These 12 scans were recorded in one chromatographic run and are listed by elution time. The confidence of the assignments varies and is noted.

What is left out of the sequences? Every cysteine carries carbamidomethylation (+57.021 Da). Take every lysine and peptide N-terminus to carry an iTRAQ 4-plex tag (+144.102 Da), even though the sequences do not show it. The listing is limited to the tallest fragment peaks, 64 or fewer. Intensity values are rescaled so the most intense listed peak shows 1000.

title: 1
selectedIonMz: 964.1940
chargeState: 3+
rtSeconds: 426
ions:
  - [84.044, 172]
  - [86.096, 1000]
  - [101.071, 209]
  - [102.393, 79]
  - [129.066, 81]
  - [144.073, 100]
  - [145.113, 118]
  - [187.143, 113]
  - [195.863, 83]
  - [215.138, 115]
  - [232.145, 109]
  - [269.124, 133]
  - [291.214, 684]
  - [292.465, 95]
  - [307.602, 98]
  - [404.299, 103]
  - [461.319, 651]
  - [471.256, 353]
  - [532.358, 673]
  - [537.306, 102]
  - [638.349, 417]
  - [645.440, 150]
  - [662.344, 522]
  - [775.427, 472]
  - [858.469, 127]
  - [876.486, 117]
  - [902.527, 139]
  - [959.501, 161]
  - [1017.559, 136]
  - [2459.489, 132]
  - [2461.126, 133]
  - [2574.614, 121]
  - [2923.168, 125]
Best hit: SLTSELTTLNATIQQQDQELAGLK, 90%
Modified residues: only the fixed ones
Mass error: +2.2 ppm
Bond coverage: 11 of 23
Specificity: one end was not made by the enzyme
Peak assignments: {"86.10": "imm(L/I)", "291.21": "y1", "532.36": "y4", "461.32": "y3", "662.34": "b5", "775.43": "b6", "471.26": "TIQQ internal", "101.07": "imm(Q)", "84.04": "imm(E-H2O)", "959.50": "b8-H2O", "645.44": "y5", "902.53": "y7", "1017.56": "y8", "858.47": "b7-H2O", "876.49": "b7", "215.14": "LT internal", "187.14": "LT-CO internal", "232.15": "b1", "404.30": "y2", "129.07": "AG internal"}

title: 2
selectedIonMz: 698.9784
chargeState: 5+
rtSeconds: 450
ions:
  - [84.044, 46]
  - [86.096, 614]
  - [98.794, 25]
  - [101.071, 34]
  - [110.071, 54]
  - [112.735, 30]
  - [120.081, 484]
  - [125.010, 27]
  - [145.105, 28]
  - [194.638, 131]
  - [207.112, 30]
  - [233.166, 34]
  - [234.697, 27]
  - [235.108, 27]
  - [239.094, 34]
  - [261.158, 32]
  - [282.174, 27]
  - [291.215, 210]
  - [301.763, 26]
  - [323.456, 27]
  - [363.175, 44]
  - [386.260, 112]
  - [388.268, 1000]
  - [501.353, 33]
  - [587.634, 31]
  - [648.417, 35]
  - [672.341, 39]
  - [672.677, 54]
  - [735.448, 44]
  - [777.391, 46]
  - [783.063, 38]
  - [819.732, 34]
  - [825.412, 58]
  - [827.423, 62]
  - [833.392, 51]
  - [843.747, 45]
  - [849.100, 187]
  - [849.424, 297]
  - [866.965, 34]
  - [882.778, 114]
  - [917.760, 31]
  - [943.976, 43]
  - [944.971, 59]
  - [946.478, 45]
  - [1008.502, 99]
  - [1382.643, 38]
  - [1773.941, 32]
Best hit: QSLEVKMNLEEQSQQQEN[Deamidated]LMLSILPK, 15% / QSLEVKMNLEEQSQQQENLMLSILPK isolated at M+1, 15% / QSLEVKMN[Deamidated]LEEQSQQQENLMLSILPK, 10%
The 1 Da shift has two readings: isotope or deamidation.
Peak assignments (best match): {"388.27": "y2", "86.10": "imm(L/I)", "291.22": "y1", "194.64": "y2++", "84.04": "imm(E-H2O)", "101.07": "imm(Q)", "501.35": "y3", "1773.94": "y14"}

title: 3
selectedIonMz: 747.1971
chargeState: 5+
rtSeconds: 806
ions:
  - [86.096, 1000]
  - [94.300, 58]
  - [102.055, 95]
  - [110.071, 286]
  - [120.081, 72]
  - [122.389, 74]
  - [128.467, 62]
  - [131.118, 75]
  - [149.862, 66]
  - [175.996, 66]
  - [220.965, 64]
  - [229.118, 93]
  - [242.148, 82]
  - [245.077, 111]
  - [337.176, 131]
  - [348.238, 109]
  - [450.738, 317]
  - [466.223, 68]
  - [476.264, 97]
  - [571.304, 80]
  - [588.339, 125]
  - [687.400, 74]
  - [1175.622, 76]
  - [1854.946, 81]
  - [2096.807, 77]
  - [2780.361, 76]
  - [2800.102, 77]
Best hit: DYIHINIGALELSANHNILQIVDVCHDVEK isolated at M+1, 45% / DYIHINIGALELSAN[Deamidated]HNILQIVDVCHDVEK, 5% / DYIHINIGALELSANHN[Deamidated]ILQIVDVCHDVEK, 5%
The 1 Da shift has two readings: isotope or deamidation.
Peak assignments (best match): {"86.10": "imm(L/I)", "450.74": "b6++", "110.07": "imm(H)", "337.18": "b4++", "102.06": "imm(E)", "229.12": "VE internal", "242.15": "LQ internal", "571.30": "b9++", "466.22": "y6++"}

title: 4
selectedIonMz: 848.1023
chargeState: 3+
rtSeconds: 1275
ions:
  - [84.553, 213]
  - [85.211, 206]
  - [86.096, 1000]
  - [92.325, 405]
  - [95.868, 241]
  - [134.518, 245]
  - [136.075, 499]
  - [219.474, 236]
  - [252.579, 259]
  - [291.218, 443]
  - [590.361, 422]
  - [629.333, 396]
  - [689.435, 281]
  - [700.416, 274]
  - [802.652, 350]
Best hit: EGNALM[Oxidation]QDLEEEGYLVGLEK isolated at M+1, 60%
Peak assignments: {"86.10": "imm(L/I)", "136.08": "imm(Y)", "291.22": "y1", "590.36": "y4", "629.33": "b5", "689.44": "y5"}

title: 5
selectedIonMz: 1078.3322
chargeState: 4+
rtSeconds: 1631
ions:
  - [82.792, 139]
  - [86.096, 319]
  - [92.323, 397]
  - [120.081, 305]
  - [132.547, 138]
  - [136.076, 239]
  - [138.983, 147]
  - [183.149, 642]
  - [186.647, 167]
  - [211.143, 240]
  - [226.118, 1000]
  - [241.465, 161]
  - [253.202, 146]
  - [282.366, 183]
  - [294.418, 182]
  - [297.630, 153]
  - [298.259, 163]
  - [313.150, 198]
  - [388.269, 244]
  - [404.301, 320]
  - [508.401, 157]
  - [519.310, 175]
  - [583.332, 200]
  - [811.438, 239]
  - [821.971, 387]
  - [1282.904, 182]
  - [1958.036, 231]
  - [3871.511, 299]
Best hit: YIGPEVPKEDLIWQDPLPQPIYNPTEQDIIDLK isolated at M+1, 40% / YKHLAFLAESCATLSQEQHSQELLAELLTHLERR, 10% / YIGPEVPKEDLIWQDPLPQPIYN[Deamidated]PTEQDIIDLK, 10%
Peak assignments (best match): {"821.97": "b12++", "404.30": "y2", "86.10": "imm(L/I)", "136.08": "imm(Y)"}

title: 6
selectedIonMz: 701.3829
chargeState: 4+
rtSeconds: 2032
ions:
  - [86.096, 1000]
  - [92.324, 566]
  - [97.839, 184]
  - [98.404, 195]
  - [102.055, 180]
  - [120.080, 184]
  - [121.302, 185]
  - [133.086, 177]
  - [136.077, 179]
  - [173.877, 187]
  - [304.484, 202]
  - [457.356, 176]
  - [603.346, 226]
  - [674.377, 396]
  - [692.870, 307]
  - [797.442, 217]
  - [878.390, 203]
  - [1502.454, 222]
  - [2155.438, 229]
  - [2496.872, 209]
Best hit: EVLEALANERNPLYEEIADVTIR isolated at M+1, 55% / IFRMAPIHHHYELKGWPEPR, 10%
The evidence is split between these peptides.
Peak assignments (best match): {"86.10": "imm(L/I)", "674.38": "y6", "603.35": "y5", "797.44": "b13++", "102.06": "imm(E)", "136.08": "imm(Y)"}

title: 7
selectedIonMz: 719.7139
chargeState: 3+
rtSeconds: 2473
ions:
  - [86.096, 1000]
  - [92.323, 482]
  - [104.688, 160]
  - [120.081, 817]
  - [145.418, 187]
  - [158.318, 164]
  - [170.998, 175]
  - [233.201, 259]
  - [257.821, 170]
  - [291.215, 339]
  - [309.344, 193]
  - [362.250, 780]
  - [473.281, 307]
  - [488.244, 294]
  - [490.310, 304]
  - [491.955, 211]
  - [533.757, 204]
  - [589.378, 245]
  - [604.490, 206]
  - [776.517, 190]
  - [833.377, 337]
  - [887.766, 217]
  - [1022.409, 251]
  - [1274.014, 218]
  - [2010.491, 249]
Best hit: EVDM[Oxidation]VDITEDFLVQAK isolated at M+1, 85%
Modified residues: oxidation on M4
Bond coverage: 5 of 15
Peak assignments: {"86.10": "imm(L/I)", "120.08": "imm(F)", "362.25": "y2", "291.22": "y1", "473.28": "y3-NH3", "490.31": "y3", "488.24": "b3", "589.38": "y4"}

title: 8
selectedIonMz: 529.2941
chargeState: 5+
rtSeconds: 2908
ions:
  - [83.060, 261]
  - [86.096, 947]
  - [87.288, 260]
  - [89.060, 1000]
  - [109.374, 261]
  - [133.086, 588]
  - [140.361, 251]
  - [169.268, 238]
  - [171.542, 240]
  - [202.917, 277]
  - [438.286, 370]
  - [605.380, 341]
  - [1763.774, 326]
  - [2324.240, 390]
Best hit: ISFLIDADGKIEHVFDDFK isolated at M+1, 60%
Peak assignments: {"86.10": "imm(L/I)", "438.29": "y2", "605.38": "b4"}

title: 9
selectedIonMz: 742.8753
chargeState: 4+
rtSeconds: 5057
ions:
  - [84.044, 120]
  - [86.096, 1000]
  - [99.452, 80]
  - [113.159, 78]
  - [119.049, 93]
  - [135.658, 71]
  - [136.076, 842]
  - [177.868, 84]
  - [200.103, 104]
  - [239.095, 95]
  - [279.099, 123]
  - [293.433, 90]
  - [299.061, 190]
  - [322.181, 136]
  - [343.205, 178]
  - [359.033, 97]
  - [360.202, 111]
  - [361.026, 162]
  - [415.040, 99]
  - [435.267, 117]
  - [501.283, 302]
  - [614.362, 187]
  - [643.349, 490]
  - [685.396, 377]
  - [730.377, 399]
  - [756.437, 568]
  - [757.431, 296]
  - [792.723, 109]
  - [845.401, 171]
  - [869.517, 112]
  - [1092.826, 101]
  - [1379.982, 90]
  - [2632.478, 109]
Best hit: ATFAGLYSLDVGEEGDQAIAEALAAPSR isolated at M+2, 40% / ATFAGLYSLDVGEEGDQ[Deamidated]AIAEALAAPSR isolated at M+1, 20%
The 1 Da shift has two readings: isotope or deamidation.
Peak assignments (best match): {"86.10": "imm(L/I)", "136.08": "imm(Y)", "685.40": "y7", "501.28": "y5", "614.36": "y6", "343.21": "y7++", "84.04": "imm(E-H2O)", "200.10": "QA internal"}

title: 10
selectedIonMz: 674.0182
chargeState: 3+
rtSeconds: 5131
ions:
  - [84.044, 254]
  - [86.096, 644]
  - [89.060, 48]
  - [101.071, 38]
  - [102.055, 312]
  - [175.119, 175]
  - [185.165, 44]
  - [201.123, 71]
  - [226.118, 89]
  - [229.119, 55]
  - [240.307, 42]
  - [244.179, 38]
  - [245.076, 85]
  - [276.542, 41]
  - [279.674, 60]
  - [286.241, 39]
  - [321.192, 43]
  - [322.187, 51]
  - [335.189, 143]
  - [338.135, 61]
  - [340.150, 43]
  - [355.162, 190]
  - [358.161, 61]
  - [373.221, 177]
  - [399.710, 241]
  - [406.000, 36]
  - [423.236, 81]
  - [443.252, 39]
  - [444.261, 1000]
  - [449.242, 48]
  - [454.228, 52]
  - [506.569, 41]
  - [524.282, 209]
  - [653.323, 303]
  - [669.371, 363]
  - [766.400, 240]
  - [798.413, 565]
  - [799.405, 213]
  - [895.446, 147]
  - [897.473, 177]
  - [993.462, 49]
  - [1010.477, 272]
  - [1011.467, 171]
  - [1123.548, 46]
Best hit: VEAPQEVIDELETTFR, 99%
Modified residues: only the fixed ones
Mass error: +2.2 ppm
Bond coverage: 14 of 15
Specificity: one end was not made by the enzyme
Peak assignments: {"444.26": "b3", "86.10": "imm(L/I)", "798.41": "b6", "669.37": "b5", "102.06": "imm(E)", "653.32": "y5", "1010.48": "y8", "84.04": "imm(E-H2O)", "766.40": "y6", "524.28": "y4", "355.16": "PQE internal", "373.22": "b2", "897.47": "b7", "175.12": "y1", "895.45": "y7", "226.12": "PQ internal", "245.08": "DE internal", "423.24": "y3", "201.12": "EV-CO internal", "358.16": "IDE internal", "229.12": "EV internal", "454.23": "PQEV internal", "322.19": "y2", "993.46": "y8-NH3", "1123.55": "y9", "340.15": "IDE-H2O internal", "101.07": "imm(Q)", "244.18": "b1"}

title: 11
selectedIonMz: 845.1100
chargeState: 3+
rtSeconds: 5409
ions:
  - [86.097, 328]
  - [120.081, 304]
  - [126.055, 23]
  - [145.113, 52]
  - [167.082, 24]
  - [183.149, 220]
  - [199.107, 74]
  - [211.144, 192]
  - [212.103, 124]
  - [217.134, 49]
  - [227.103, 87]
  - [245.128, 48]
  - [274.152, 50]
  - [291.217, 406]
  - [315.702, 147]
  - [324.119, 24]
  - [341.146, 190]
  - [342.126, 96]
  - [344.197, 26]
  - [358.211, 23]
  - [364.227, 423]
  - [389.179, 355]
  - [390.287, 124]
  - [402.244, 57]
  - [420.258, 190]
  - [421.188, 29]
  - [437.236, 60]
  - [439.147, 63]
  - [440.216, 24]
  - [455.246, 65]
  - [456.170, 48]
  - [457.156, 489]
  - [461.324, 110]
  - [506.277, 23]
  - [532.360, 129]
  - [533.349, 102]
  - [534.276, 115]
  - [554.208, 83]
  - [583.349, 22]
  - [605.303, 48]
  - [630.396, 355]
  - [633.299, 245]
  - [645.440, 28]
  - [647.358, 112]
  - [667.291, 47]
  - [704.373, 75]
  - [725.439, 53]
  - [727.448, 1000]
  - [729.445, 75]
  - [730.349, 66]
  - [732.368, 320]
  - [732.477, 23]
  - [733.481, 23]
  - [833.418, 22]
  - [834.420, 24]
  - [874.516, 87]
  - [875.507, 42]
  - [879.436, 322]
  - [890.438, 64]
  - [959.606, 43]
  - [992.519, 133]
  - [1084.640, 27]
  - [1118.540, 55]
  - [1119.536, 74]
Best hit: EDPFVFIPEDDPLFPPIEK isolated at M+1, 99%
Modified residues: only the fixed ones
Bond coverage: 11 of 18
Peak assignments: {"727.45": "y5", "457.16": "PEDD internal", "364.23": "y5++", "291.22": "y1", "389.18": "b2", "630.40": "y4", "86.10": "imm(L/I)", "879.44": "b6", "732.37": "b5", "120.08": "imm(F)", "633.30": "b4", "183.15": "IP-CO internal", "211.14": "IP internal", "420.26": "y2", "315.70": "y4++", "992.52": "b7", "227.10": "PE internal", "874.52": "y6", "554.21": "PEDDP internal", "704.37": "a5", "199.11": "PE-CO internal", "402.24": "y2-H2O", "274.15": "b1", "217.13": "PF-CO internal", "605.30": "a4", "245.13": "PF internal", "667.29": "PEDDPL internal", "344.20": "PFV internal", "358.21": "FIP internal"}

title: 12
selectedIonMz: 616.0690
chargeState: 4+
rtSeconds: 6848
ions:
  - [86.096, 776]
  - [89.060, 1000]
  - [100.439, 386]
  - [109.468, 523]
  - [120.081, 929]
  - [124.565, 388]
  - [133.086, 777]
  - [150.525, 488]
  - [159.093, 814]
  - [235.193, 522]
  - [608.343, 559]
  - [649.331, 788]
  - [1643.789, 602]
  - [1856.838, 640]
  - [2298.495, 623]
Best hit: EFLDFFWDIAKPEQETR isolated at M+2, 60%
Peak assignments: {"120.08": "imm(F)", "159.09": "imm(W)", "649.33": "b4", "86.10": "imm(L/I)", "608.34": "y9++"}

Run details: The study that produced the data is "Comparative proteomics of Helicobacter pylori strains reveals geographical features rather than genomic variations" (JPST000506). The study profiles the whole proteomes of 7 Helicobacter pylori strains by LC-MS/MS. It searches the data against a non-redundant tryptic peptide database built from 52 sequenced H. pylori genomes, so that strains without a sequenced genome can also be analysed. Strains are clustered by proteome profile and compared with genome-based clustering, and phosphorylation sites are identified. Conditions of this sample: organism: Helicobacter pylori. The sample was digested using trypsin.